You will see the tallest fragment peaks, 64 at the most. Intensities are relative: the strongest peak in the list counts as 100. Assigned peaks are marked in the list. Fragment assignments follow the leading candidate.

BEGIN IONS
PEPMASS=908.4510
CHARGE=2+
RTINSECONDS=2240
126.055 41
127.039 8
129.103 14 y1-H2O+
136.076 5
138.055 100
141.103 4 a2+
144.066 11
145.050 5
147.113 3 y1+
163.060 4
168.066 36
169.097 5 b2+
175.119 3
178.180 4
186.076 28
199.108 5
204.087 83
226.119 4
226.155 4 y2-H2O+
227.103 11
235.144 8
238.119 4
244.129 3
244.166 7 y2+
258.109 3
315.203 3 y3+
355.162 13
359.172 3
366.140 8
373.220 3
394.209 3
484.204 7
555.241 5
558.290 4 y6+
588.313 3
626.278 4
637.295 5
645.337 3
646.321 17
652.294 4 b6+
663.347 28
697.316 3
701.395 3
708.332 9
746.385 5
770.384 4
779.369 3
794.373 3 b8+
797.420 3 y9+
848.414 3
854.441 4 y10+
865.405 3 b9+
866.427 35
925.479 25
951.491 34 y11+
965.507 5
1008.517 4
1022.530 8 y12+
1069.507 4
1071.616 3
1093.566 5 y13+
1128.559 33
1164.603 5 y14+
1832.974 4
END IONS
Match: PAPEQEAAAPGPAAGGEAPK
ID confidence: 0.90
Runners-up: none in contention
Modified residues: none | Elemental formula: C78H122N22O28 | Theoretical neutral mass: 1814.8799 Da | Bonds covered: 11 of 19 | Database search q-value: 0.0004 | Protein match: Brain acid soluble protein 1 (Basp1, Q91XV3) | Location: 104-123 | Observed mass: 1814.887 Da | Peptide ends: one end was not made by the enzyme | Residues the ladder does not order: P1-A2, P3-E6, P12-A14, G15-E17

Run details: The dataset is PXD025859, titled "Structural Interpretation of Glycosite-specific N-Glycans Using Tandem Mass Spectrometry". The peptides result from digestion with trypsin. Measured on Orbitrap Fusion Lumos (HCD).